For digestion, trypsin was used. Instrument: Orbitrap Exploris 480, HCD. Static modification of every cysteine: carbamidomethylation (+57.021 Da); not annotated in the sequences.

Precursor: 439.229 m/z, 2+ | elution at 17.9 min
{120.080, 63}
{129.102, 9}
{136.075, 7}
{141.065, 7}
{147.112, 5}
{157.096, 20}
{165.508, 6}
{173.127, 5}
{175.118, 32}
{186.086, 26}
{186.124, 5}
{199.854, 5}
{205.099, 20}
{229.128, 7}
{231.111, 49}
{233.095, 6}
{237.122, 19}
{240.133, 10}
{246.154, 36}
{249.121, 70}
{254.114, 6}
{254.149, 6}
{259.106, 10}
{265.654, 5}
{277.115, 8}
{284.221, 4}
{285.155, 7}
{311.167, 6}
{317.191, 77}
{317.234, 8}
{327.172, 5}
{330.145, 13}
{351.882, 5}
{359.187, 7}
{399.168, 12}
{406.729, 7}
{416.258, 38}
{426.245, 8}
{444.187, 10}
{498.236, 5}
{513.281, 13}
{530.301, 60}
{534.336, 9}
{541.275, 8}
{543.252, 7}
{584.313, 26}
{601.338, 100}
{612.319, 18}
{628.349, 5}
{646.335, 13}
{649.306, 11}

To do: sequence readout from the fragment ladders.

In neutral form, the 2+ precursor at m/z 439.229 has a mass of 876.443 Da.

Here is the y series, read from the C-terminus and starting from water plus a proton (19.018):
y1 175.118: +156.100 = R
y2 246.154: +71.036 = A
y3 317.191: +71.037 = A
y4 416.258: +99.067 = V
y5 530.301: +114.043 = N
y6 601.338: +71.037 = A
MH+ minus the last y ion: 276.11 = a gap (could be E + F, in either order)

From these steps alone: [276.11 Da]ANVAAR.

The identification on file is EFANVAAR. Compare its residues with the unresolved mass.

The gap of 276.11 is EF, calculated 276.111.
Calculated mass 876.445 Da; observed 876.443 Da.

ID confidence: 99%
Fragment matches: 175.12 y1; 246.15 y2; 317.19 y3; 416.26 y4; 530.30 y5; 265.65 y5^2; 601.34 y6; 277.12 b2; 229.13 y2-NH3; 584.31 y6-NH3; 259.11 b2-H2O; 330.15 b3-H2O; 444.19 b4-H2O; 543.25 b5-H2O; 249.12 a2; 186.09 internal AN; 285.16 internal ANV; 120.08 imm. F